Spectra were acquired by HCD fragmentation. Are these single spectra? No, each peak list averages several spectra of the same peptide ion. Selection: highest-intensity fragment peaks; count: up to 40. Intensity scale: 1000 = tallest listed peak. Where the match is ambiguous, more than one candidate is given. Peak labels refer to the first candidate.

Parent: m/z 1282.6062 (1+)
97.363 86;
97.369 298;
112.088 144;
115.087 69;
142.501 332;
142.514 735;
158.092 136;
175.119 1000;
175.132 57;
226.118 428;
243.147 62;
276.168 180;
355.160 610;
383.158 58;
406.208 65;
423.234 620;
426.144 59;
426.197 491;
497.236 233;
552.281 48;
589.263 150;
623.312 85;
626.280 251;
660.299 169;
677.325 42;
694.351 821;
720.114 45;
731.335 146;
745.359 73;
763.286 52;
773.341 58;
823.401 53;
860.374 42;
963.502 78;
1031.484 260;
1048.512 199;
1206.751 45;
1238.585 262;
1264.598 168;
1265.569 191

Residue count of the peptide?
The peptide has 11 residues.

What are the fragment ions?
y1 175.12; y6 694.35; y3 423.23; PQE internal 355.16; PQEA internal 426.20; PQ internal 226.12; y9-NH3 1031.48; PQEAAE internal 626.28; PQEAA internal 497.24; y9 1048.51; parent-NH3 1265.57; y2 276.17; b6 660.30; parent-H2O 1264.60; b5 589.26; b7 731.34; R-NH3 immonium 112.09; y5 623.31; y7 823.40; y4 552.28; b8 860.37; y6-NH3 677.33

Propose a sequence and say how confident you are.
AYPQEAAEFTR (confidence 99%)

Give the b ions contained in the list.
b5, b6, b7 and b8.